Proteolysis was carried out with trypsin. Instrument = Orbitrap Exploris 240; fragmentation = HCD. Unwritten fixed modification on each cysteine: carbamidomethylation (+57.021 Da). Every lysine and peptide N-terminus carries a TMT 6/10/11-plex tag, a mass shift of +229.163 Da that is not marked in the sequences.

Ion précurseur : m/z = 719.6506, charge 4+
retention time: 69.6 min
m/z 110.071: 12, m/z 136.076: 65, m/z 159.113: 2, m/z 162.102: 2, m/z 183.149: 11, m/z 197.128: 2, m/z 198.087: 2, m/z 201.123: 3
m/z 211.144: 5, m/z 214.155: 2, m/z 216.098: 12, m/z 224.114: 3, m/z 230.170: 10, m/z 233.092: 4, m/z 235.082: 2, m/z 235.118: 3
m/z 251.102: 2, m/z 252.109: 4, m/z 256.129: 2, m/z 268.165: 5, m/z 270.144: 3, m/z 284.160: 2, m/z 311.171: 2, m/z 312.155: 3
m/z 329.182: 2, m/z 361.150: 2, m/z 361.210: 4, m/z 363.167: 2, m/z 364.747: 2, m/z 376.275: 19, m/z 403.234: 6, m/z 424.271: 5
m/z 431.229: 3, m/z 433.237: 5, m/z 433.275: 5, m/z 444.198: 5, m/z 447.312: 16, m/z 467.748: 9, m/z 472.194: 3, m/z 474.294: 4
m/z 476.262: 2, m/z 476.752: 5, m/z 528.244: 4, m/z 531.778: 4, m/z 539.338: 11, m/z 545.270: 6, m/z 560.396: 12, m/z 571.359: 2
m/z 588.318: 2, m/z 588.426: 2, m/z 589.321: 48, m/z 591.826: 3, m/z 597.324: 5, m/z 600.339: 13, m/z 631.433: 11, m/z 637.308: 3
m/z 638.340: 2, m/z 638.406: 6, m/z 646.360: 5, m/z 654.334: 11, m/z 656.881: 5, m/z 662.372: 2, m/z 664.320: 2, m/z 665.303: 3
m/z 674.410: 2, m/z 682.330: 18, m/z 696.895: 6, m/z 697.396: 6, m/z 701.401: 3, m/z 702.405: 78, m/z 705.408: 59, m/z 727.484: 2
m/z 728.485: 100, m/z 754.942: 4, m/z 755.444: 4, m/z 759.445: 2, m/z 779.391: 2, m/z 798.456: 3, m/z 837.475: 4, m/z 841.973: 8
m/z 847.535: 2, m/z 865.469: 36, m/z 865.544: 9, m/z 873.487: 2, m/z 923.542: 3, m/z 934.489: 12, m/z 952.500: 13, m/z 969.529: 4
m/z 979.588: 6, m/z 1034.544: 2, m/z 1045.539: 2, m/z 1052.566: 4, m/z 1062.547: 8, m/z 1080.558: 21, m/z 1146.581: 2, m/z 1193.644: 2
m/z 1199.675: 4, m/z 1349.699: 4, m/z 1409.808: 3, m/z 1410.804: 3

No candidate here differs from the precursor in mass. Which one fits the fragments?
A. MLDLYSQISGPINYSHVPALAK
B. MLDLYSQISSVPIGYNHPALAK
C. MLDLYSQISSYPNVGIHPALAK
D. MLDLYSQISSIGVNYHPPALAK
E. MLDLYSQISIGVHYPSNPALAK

Candidate B: MLDLYSQISSVPIGYNHPALAK.

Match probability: 0.99
Assignments: imm. H 110.071; imm. Y 136.076; internal-PI-28 183.149; internal-VP 197.128; internal-SQ-18 198.087; internal-IS 201.123; internal-PI 211.144; internal-SQ 216.098; internal-NH-28 224.114; tag ion 230.170; internal-YS-18 233.092; internal-HP 235.118; internal-YS 251.102; internal-NH 252.109; internal-PIG 268.165; internal-SVP 284.160; internal-SQI-18 311.171; internal-SQI 329.182; b1 361.210; y5(2+) 364.747; y1 376.275; internal-PIGY 431.229; y6(2+) 433.275; y2 447.312; internal-GYNH 472.194; b2 474.294; internal-PIGYN 545.270; y3 560.396; b3 589.321; y9-17(2+) 591.826; y9(2+) 600.339; y4 631.433; y10(2+) 656.881; a4 674.410; internal-PIGYNH 682.330; y11-17(2+) 696.895; y11-17(2+) iso1 697.396; b4 702.405; y11(2+) 705.408; y5 728.485; y12(2+) 754.942; y12(2+) iso1 755.444; y13(2+) 798.456; a5 837.475; y14(2+) 841.973; b5 865.469; y6 865.544; b6-18 934.489; b6 952.500; y7 979.588; a7 1052.566; b7-18 1062.547; b7 1080.558; b8 1193.644; y9 1199.675; b10-18 1349.699; y11 1409.808; y11 iso1 1410.804